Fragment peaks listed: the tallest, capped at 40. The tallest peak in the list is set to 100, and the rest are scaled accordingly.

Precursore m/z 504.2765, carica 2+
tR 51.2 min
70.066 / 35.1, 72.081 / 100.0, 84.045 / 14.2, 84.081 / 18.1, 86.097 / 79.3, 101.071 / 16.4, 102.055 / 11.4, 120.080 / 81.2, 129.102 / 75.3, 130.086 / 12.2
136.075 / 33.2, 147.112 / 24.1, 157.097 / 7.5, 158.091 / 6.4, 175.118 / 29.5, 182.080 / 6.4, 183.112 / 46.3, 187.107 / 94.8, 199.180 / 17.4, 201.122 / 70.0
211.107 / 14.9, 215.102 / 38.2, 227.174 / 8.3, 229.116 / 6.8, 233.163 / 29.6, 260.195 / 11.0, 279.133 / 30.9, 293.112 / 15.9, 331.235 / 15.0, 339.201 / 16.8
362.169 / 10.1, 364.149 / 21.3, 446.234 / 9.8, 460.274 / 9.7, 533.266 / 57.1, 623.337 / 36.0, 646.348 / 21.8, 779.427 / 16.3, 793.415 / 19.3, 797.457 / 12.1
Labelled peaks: 147.112 (y1 +K), 260.195 (y2 +L), 331.235 (y3 +A), 460.274 (y4 +E), 623.337 (y5 +Y), 779.427 (y7 +GV), 229.116 (b2 +EV), 129.102 (y1-H2O), 130.086 (y1-NH3), 211.107 (b2-H2O), 102.055 (a1), 201.122 (a2), 364.149 (YEA internal), 72.081 (imm. V), 84.045 (imm. E-H2O), 84.081 (imm. K-NH3), 86.097 (imm. L/I), 136.075 (imm. Y)
Putative peptide: EVGVYEALK - 99%
Mods: none
Elemental formula: C46H74N10O15
Theoretical neutral mass: 1006.5335 Da
Precursor mass error: +4.9 ppm
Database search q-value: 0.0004
Organism: Homo sapiens
Neutral mass: 1006.538 Da

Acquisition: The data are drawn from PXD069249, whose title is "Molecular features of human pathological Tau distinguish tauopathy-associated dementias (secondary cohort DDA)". Material from Homo sapiens was analysed. Recorded for this sample: material: brain tissue, Brodmann area 39; extract: sarkosyl-insoluble fraction; clinical group: progressive supranuclear palsy. The enzyme used for digestion was trypsin. Fragment spectra were generated by HCD and measured on Q Exactive HF.